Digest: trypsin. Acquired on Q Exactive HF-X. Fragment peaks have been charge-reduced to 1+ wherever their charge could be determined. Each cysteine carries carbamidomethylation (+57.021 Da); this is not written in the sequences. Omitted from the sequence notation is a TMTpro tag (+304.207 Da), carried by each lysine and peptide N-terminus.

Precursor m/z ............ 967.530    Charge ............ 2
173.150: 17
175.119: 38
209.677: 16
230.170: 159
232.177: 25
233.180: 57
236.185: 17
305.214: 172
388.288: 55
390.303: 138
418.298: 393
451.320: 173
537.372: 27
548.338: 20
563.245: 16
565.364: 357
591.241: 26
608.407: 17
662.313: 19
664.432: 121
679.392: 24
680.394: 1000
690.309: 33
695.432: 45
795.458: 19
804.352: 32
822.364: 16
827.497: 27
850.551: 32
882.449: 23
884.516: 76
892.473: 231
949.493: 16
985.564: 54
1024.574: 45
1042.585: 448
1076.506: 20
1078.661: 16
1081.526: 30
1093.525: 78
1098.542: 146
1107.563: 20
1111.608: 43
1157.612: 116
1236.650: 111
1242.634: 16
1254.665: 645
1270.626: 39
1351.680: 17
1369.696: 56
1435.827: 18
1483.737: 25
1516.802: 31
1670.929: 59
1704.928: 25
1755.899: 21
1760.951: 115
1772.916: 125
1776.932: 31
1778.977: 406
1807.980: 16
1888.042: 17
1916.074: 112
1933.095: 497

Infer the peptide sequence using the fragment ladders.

For precursor m/z 967.530 and charge 2+: neutral mass 1933.045 Da.

For the y series, read from the C-terminus and start from water plus a proton (19.018):
y1 451.320: +432.302 = K(+304.21)
y3 664.432: +213.112 = perhaps G + R, or N + V (order unknown)
y4 827.497: +163.065 = Y
y5 884.516: +57.019 = G
y6 985.564: +101.048 = T
y7 1042.585: +57.021 = G
y8 1157.612: +115.027 = a mass that would fit D
y9 1254.665: +97.053 = P
Delta mass, final y ion to intact peptide (MH+): 679.39 = a gap (residues unknown)

Start at 1.007 (a proton) and follow the b series from the N-terminus:
b1 418.298: +417.291 = L/I with the terminal +304.21
b2 565.364: +147.066 = F
b3 680.394: +115.030 = D
b5 892.473: +212.079 = perhaps D + P (order unknown)
b6 949.493: +57.020 = G
b8 1107.563: +158.070 = perhaps A + S, or G + T (order unknown)
b9 1270.626: +163.063 = Y
b10 1369.696: +99.070 = V
b11 1483.737: +114.041 = N
Remaining mass between the last b ion and MH+ - H2O: 432.31 = K(+304.21)

The steps fix LFDP<115.027>GTGYVNK, where a mass stands for residues that they leave open. Read L as L or I.

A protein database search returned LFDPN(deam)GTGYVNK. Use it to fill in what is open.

115.027 Da is N(deam), whose residues add up to 115.027.
The peptide's calculated mass is 1933.044 Da.

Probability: 99%
Fragment ions:
  305.21 whole tag
  390.30 a1+
  418.30 b1+
  451.32 y1+
  537.37 a2+
  548.34 y2-NH3+
  565.36 b2+
  591.24 internal PN(deam)GTGY
  664.43 y3+
  680.39 b3+
  827.50 y4+
  884.52 y5+
  892.47 b5+
  949.49 b6+
  985.56 y6+
  1024.57 y7-H2O+
  1042.59 y7+
  1107.56 b8+
  1157.61 y8+
  1236.65 y9-H2O+
  1242.63 a9+
  1254.67 y9+
  1270.63 b9+
  1351.68 b10-H2O+
  1369.70 b10+
  1483.74 b11+